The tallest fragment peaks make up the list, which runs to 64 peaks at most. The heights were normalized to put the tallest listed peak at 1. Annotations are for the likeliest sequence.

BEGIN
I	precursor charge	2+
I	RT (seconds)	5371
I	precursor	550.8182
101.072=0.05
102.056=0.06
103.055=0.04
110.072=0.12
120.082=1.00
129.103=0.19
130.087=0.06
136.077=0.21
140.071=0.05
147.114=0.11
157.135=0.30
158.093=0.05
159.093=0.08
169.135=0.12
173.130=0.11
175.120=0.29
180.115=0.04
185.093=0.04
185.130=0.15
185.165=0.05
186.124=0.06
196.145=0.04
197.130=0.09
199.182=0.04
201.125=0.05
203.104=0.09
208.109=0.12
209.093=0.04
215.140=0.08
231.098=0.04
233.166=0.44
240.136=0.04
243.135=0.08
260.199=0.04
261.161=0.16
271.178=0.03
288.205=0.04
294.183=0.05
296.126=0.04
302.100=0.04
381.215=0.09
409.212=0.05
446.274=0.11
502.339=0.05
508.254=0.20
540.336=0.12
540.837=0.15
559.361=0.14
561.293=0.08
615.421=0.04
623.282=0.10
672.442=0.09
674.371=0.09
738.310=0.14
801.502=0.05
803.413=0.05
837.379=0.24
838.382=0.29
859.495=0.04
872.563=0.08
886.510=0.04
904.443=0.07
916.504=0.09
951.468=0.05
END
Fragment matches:
157.135 a2
129.103 y1-H2O
185.130 b2
540.336 b5
147.114 y1
674.371 y6
916.504 y8
561.293 y5
130.087 y1-NH3
102.056 immonium E
803.413 y7
260.199 y2
Sequence: AILELGDEIK - 99%
Modifications: none
Elemental formula: C49H85N11O17
Calculated mass: 1099.6125 Da
Precursor error: +8.5 ppm
Share of listed intensity explained: 19%
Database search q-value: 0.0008
Taxon: Candida albicans
Precursor neutral mass: 1099.622 Da
Order not shown by the fragments: A1-I2, G6-E8
Apparently also in the isolation window: FLVDDFGER (2+, m/z 549.27): y1 175.120, b2 261.161, y4 508.254, y5 623.282, y6 738.310, y7 837.379

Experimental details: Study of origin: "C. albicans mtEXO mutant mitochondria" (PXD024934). This one is from Candida albicans. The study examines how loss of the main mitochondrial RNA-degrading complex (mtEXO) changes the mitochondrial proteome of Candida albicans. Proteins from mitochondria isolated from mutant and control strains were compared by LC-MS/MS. Peptides were produced with trypsin as the protease. The peptide ions were fragmented by HCD; the mass spectrometer was LTQ Orbitrap Elite.